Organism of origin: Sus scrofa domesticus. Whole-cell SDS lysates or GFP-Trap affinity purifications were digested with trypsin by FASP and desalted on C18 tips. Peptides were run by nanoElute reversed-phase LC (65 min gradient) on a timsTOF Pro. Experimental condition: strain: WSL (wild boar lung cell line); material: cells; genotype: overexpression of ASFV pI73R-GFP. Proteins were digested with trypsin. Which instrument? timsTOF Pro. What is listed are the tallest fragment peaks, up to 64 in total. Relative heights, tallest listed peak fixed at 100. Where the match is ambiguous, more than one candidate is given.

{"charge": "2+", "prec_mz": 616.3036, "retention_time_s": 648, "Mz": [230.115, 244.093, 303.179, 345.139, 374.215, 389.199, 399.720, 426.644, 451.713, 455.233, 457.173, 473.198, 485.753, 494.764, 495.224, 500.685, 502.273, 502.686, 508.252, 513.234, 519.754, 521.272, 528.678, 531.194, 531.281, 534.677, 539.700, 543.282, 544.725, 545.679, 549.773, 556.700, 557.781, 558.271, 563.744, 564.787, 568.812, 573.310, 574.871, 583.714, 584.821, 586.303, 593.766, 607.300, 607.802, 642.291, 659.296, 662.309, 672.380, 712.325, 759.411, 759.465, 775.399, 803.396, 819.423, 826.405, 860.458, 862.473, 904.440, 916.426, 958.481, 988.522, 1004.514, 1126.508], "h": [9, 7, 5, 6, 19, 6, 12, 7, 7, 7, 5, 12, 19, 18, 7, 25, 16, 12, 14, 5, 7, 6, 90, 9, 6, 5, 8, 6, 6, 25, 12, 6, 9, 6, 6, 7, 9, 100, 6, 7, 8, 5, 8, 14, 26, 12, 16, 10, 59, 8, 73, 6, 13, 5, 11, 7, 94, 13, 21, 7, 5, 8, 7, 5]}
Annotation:
y2	303.18
y3	374.22
y4	502.27
y5	573.31
y6	672.38
y7	759.41
y8	860.46
y9	988.52
y9²⁺	494.76
b3	244.09
b5	473.20
b7	659.30
y9-H2O²⁺	485.75
y10-H2O²⁺	521.27
b8-H2O	712.33
precursor-H2O²⁺	607.30
int QT	230.12
Call: DGAQTSVAQAQR - 0.99
Mods: none
Precursor error: -2.1 ppm
Explained intensity: 49%
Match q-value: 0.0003
Protein's organism: Sus scrofa
Order taken from the database: D1-A3, Q11-R12